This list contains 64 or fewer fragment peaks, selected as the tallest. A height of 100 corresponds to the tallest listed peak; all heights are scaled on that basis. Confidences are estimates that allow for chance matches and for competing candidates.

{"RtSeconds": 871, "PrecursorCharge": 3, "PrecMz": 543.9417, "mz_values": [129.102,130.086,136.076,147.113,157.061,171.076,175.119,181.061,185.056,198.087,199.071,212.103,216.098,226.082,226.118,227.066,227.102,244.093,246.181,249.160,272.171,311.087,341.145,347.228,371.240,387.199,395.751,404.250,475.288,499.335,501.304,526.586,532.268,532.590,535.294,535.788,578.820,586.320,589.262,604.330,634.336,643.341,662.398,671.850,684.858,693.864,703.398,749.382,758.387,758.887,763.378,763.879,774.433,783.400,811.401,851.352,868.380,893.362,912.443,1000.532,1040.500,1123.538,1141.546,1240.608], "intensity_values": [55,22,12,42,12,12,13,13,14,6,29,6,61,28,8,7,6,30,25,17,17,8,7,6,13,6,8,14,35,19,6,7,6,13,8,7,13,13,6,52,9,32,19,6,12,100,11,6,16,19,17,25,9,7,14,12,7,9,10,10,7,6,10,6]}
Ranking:
- NETERPEAVEAGTVK (confidence 0.99)
Modifications: none | Formula: C67H112N20O27 | Monoisotopic mass: 1628.8006 Da | Error: +1.6 ppm | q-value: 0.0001 | Neutral mass: 1628.803 Da
Fragment ions:
693.864 → y13 2+
216.098 → a2
129.102 → y1-H2O
604.330 → y6
147.113 → y1
475.288 → y5
643.341 → y12 2+
244.093 → b2
226.082 → b2-H2O
246.181 → y2
130.086 → y1-NH3
758.887 → y14 2+ iso1
758.387 → y14 2+
404.250 → y4
586.320 → y6-H2O
578.820 → y11 2+
684.858 → y13-H2O 2+
703.398 → y7
1000.532 → y10
634.336 → y12-H2O 2+
774.433 → y8
227.066 → b2-NH3
347.228 → y3
387.199 → internal-TER
749.382 → y14-H2O 2+
227.102 → internal-PE

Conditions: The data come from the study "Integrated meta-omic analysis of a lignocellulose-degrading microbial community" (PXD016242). Experimental condition: organism: SEM1b microbial consortium (Ruminiclostridium thermocellum, Coprothermobacter proteolyticus, Methanothermobacter thermautotrophicus and others); material: cells from culture; medium: spruce cellulose medium; time: 23 h. Protein cleavage by trypsin. Instrument: Q Exactive, HCD.